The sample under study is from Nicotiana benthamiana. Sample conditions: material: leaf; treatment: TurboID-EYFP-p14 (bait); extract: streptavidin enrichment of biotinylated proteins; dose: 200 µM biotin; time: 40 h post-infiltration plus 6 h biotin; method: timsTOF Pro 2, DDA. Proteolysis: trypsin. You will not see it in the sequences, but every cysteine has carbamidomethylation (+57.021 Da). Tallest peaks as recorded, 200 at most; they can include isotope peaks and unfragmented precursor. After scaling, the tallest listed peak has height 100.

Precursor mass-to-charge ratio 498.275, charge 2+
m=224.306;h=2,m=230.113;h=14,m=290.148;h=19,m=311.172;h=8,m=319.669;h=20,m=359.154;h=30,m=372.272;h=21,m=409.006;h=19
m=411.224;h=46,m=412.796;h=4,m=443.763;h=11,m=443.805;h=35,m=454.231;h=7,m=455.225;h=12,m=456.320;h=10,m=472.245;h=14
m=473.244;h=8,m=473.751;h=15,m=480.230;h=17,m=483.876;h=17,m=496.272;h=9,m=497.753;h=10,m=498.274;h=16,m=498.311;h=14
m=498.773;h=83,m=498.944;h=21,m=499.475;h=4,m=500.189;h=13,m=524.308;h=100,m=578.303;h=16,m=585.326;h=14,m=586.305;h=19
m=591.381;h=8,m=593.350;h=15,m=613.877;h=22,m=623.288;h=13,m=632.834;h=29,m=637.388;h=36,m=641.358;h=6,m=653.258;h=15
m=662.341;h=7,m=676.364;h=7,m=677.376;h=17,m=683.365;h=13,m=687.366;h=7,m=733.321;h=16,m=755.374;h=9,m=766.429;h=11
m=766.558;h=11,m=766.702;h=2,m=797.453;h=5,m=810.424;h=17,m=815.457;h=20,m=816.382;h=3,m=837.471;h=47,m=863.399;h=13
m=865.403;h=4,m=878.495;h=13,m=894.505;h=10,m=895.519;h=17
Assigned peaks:
y3 +TKY: 411.224
y4 +L: 524.308
y5 +I: 637.388
y6 +E: 766.429
y7 +A: 837.471
y8 +G: 894.505
b3 +TGA: 230.113
b4 +E: 359.154
b5 +I: 472.245
b6 +L: 585.326
b5-H2O: 454.231
b8-NH3: 797.453
parent 2+: 498.274
internal-ILTK: 456.320
b5 isotope: 473.244
Assignment: TGAEILTKY [0.99]
Modified residues: none | Explained intensity: 35% | Source protein: Methionine aminopeptidase (LOC104243358, A0A1U7YC67) | Order not fixed by the main ion series: T7-Y9